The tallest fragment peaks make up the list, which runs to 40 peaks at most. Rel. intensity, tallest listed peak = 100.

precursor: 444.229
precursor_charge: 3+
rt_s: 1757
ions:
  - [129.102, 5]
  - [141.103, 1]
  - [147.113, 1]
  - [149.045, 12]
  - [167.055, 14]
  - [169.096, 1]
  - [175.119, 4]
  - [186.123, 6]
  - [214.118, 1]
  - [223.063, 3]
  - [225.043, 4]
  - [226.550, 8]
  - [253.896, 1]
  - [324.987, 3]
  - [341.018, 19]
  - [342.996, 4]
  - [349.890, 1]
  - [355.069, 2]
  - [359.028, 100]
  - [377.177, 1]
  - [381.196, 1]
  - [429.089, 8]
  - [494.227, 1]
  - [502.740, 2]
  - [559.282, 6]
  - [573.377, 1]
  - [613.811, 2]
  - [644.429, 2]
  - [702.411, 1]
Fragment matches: 175.119 -> y1, 186.123 -> a2, 214.118 -> b2, 377.177 -> y3, 381.196 -> y6^2, 494.227 -> y8-NH3^2, 502.740 -> y8^2, 559.282 -> y9^2
Suggested sequence: NVLQDRLDSDR
Posterior probability: 90%
Other candidates: none in contention
Chemical formula: C53H91N19O21
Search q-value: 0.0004
Source protein: glycine--tRNA ligase (FOMPIDRAFT_1112855, S8EPC4)
Order taken from the database: N1-V2, Q4-D5, R6-D8, S9-D10

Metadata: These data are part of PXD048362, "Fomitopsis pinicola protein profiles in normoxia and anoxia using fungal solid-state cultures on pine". Sampled organism(s): Fomitopsis pinicola. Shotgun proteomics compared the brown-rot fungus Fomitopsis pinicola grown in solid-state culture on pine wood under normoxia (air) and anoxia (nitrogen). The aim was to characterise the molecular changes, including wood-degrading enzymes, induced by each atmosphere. The proteins had been digested by trypsin. The experiment used Orbitrap Exploris 480 as its mass spectrometer.